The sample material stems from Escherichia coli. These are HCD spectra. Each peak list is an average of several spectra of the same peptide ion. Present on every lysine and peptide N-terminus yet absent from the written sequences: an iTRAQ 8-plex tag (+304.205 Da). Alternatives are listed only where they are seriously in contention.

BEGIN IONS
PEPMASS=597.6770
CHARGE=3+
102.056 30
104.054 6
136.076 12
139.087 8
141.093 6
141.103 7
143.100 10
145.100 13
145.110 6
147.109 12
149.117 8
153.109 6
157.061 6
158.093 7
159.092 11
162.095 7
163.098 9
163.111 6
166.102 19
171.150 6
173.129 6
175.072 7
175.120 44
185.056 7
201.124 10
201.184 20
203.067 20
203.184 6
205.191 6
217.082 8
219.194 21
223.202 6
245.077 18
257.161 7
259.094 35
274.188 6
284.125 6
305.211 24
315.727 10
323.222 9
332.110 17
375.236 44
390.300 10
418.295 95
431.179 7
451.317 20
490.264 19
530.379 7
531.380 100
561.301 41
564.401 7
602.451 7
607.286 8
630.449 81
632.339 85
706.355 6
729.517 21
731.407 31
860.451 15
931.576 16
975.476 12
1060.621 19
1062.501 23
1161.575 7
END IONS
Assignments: y1 at 175.120 | y2 at 274.188 | y3 at 375.236 | y4 at 490.264 | y5 at 561.301 | y6 at 632.339 | y7 at 731.407 | y8 at 860.451 | y9 at 975.476 | y10 at 1062.501 | y11 at 1161.575 | b1 at 418.295 | b2 at 531.380 | b3 at 630.449 | b4 at 729.517 | b6 at 931.576 | b7 at 1060.621 | y1-NH3 at 158.093 | y2-NH3 at 257.161 | a1 at 390.300 | a3 at 602.451 | internal TV-CO at 173.129 | internal SD-CO at 175.072 | internal SD-H2O at 185.056 | internal TV at 201.124 | internal SD at 203.067 | internal DT at 217.082 | internal DE at 245.077 | internal SDE at 332.110 | internal VSDE at 431.179 | imm E at 102.056 | intact tag at 305.211
Ranked matches:
  IIVVSDEVAADTVR - 0.99
Modifications: only the fixed ones; Chemical formula: C71[13C]7H135N20[15N]O26; Explained intensity: 72%; Protein: PTS system mannose-specific EIIAB component (manX, P69797); Residues: 191-204; Order not shown by the fragments: none